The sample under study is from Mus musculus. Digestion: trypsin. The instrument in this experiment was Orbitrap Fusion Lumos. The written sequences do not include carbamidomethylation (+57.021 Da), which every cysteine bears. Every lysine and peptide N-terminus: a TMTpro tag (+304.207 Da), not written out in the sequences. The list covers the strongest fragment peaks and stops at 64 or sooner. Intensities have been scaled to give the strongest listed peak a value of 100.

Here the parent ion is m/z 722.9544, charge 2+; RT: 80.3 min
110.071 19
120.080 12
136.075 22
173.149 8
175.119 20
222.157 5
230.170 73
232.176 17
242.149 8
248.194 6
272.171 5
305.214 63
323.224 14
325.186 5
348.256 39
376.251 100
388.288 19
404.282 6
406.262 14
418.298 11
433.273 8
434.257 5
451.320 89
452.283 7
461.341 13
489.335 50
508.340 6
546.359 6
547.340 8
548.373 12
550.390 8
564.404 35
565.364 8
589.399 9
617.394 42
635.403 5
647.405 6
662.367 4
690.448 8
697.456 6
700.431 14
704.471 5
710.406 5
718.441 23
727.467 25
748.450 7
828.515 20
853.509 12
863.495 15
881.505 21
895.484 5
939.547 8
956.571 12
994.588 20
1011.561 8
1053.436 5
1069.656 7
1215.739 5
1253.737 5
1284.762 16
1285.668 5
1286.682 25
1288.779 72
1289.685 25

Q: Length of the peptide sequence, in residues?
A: Residue count: 7.

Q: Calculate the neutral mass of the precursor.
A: 1443.894 Da; that is (m/z − 1.00728) times 2.

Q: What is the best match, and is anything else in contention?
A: AIQTYLK - 0.99

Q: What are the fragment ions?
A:
136.075,Y immonium
242.149,IQ internal
305.214,whole tag
348.256,a(1)+
376.251,b(1)+
451.320,y(1)+
461.341,a(2)+
489.335,b(2)+
564.404,y(2)+
589.399,a(3)+
617.394,b(3)+
690.448,a(4)+
700.431,b(4)-H2O+
718.441,b(4)+
727.467,y(3)+
828.515,y(4)+
853.509,a(5)+
863.495,b(5)-H2O+
881.505,b(5)+
939.547,y(5)-NH3+
956.571,y(5)+
994.588,b(6)+
1069.656,y(6)+